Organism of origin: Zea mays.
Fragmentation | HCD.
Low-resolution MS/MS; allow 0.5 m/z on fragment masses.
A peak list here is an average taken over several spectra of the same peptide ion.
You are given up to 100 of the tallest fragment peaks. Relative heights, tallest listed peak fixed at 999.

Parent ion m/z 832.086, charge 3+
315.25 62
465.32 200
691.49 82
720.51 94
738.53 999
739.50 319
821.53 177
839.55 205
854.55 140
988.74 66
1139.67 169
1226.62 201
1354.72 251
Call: PAAAATPAAVGAGADSSSTTTPPPAAASK
Est. probability: 0.60
Peak labels:
465.32  b6-H2O
720.51  y8-H2O
738.53  y8
739.50  y8 iso1
821.53  b10
839.55  y9
988.74  b13-H2O